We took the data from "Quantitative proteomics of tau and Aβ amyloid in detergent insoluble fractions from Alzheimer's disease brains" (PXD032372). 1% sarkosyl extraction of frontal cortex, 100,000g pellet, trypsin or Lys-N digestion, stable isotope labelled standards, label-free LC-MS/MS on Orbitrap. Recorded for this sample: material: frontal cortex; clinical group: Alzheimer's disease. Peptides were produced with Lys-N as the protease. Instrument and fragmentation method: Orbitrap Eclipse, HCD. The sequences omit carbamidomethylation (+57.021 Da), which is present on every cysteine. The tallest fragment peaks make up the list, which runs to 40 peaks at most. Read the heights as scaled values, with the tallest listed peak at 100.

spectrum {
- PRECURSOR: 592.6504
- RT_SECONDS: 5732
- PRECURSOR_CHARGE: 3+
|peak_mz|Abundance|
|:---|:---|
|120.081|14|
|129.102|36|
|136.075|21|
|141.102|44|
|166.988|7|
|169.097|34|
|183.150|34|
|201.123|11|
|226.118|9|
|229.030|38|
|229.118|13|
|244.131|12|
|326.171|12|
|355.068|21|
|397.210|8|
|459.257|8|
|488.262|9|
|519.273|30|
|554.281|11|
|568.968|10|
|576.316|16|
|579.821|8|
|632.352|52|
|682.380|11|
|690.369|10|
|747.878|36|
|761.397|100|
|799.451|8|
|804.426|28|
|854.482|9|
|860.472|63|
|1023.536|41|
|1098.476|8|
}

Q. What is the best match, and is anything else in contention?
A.
1. APLDLDKYVEIARLC	0.99

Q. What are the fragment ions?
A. 136.075 = imm(Y), 141.102 = a(2), 169.097 = b(2), 201.123 = internal LD-28, 229.118 = internal LD, 244.131 = internal DK, 326.171 = internal PLD, 397.210 = b(4), 519.273 = y(4), 554.281 = internal PLDLD, 568.968 = y(14)^3, 576.316 = y(9)^2, 632.352 = y(5), 682.380 = internal PLDLDK, 690.369 = y(11)^2, 747.878 = y(12)^2, 761.397 = y(6), 799.451 = b(14)^2, 804.426 = y(13)^2, 860.472 = y(7), 1023.536 = y(8)